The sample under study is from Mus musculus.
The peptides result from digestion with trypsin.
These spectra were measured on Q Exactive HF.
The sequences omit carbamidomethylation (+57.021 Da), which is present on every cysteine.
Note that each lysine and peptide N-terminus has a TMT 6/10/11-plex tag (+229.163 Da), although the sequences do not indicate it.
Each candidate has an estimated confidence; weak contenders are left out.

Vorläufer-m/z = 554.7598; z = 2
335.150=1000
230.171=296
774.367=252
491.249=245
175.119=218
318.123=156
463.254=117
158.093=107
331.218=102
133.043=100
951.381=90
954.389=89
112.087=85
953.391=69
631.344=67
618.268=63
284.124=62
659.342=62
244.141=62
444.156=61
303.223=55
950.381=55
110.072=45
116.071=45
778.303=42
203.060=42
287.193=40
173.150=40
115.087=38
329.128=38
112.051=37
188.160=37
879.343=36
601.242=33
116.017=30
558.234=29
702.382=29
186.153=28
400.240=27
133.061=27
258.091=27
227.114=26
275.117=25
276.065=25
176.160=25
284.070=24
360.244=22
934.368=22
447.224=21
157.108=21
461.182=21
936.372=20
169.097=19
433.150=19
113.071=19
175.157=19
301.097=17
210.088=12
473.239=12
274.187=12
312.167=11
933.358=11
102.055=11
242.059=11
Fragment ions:
ion	m/z
y1 +R	175.119
y2 +C	335.150
y5 +PAD	618.268
y6 +C	778.303
b1 +T	331.218
b2 +C	491.249
b4 +PA	659.342
b5 +D	774.367
y1-H2O	157.108
y1-NH3	158.093
y2-NH3	318.123
y3-NH3	433.150
y5-NH3	601.242
b2-H2O	473.239
a1	303.223
a2	463.254
a4	631.344
int(PA)	169.097
int(CP)	258.091
int(DC)	276.065
int(PAD)	284.124
int(CPA)	329.128
int(CPAD)	444.156
imm R-NH3	112.087
imm C(cam)	133.043
tag ion	230.171
Possible identities:
- TCPADCR - 0.98
Modified residues: only the fixed ones
Calculated monoisotopic mass: 1107.5004 Da
Precursor error: +4.2 ppm
Share of listed intensity explained: 73%
Bond coverage: 5 of 6
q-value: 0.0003
Measured neutral mass: 1107.505 Da